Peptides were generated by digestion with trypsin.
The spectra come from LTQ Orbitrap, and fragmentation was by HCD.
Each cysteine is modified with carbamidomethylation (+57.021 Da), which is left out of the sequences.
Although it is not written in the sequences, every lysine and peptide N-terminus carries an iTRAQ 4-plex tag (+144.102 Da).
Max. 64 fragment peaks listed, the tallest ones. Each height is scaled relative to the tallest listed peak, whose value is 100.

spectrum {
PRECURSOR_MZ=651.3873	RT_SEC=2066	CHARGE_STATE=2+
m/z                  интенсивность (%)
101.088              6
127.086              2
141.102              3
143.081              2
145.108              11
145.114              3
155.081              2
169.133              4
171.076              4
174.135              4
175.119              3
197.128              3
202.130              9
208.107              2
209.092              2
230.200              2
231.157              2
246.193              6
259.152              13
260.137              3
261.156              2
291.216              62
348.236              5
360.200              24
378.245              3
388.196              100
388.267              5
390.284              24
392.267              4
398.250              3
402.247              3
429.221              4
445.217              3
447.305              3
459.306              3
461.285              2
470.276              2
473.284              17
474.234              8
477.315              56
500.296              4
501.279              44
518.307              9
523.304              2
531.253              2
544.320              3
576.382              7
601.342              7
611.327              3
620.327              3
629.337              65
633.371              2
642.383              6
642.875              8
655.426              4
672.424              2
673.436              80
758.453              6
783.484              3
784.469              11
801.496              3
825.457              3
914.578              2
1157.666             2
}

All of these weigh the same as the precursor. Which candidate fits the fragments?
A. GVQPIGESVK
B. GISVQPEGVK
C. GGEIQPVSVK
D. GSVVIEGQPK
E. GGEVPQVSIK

C, GGEIQPVSVK. Compare the matched b and y ions: 5 for A, 5 for B, 13 for C, 3 for D and 5 for E.

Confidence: very strong
Peak identities: cleaved tag (145.108) | internal PV-28 (169.133) | a1 (174.135) | internal PV (197.128) | b1 (202.130) | a2 (231.157) | b2 (259.152) | y1 (291.216) | a3 (360.200) | b3 (388.196) | y2 (390.284) | y3-18 (459.306) | a4 (473.284) | y3 (477.315) | b4 (501.279) | y4 (576.382) | a5 (601.342) | b5-18 (611.327) | b5 (629.337) | parent-18^2 (642.383) | parent-17^2 (642.875) | y5-18 (655.426) | y5 (673.436) | y6-18 (783.484) | y6-17 (784.469) | y6 (801.496) | b7 (825.457) | y7 (914.578)